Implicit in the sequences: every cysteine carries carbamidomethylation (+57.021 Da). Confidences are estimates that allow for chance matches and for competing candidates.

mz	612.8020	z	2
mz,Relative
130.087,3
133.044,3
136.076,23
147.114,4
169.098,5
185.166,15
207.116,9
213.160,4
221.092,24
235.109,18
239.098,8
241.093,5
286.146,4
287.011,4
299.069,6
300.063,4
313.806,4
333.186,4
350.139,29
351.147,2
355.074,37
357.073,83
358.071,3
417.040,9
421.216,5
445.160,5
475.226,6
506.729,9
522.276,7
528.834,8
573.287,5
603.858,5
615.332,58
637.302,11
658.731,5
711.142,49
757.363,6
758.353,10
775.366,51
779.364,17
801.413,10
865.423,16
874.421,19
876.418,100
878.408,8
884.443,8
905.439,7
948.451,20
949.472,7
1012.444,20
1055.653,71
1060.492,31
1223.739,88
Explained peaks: y(4) (522.276) | y(5) +D (637.302) | y(7) +DL (865.423) | y(8) +M(+15.99) (1012.444) | y(8)(2+) (506.729) | b(2) +LV (213.160) | b(4) +M(+15.99)D (475.226) | y(7)-CH4SO (801.413) | y(8)-CH4SO (948.451) | a(2) (185.166)
Interpretation: LVM(+15.99)DLDISM(+15.99)R
Estimated confidence: highly likely, 90%
Next best: none in contention
PTMs: oxidation on M3 and oxidation on M9; Chemical formula: C50H89N13O18S2; Precursor mass error: +0.4 ppm; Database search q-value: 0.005; From protein: mitogen-activated protein kinase kinase (lic, Q9U983); Protein's organism: Drosophila melanogaster; Precursor neutral mass: 1223.589 Da

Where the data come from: The sample was sourced from Drosophila melanogaster. Conditions of this sample: strain: S2 cells; material: nuclear extract; extract: immunoprecipitation eluate. Protease: trypsin. The mass spectrometer was Orbitrap Fusion Lumos.